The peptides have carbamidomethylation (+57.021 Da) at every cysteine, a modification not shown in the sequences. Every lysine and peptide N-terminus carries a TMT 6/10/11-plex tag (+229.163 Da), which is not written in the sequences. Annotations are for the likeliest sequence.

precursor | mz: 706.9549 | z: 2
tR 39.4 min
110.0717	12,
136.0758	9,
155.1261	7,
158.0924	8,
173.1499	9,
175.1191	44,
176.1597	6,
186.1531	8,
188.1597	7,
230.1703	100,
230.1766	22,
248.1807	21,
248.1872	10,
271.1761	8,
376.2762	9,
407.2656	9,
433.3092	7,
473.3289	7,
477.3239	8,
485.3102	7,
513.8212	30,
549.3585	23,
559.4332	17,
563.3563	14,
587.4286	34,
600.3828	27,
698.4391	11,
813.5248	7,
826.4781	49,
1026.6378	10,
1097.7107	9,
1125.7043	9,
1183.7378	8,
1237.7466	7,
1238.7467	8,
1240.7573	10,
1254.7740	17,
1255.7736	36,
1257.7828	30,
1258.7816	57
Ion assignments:
175.1191  y1 +R
600.3828  y6
826.4781  y8 +PE
587.4286  b1 +K
813.5248  b3 +PE
485.3102  b5^2 +VG
1026.6378  b6 +G
513.8212  b6^2
1125.7043  b7 +V
563.3563  b7^2
158.0924  y1-NH3
271.1761  y2-NH3
559.4332  a1
1097.7107  a7
698.4391  p-NH3^2
230.1703  cleaved tag
Best match: KPEVGGVIR
Match confidence: high, 99%
Mods: only the fixed ones
Formula: C58[13C]8H115N15[15N]2O16
Mass error: +2.5 ppm
Bond coverage: 6 of 8
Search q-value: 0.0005
Source protein: Large ribosomal subunit protein uL11m (MRPL11, Q9Y3B7)
Species: Homo sapiens
Order taken from the database: P2-E3, V4-G5

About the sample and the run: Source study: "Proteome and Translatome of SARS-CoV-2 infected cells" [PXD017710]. Species: Homo sapiens. Sample conditions: run type: fraction series; material: cells; fraction: 6. The proteins had been digested by trypsin. Mass spectrometer Q Exactive HF, fragmentation HCD.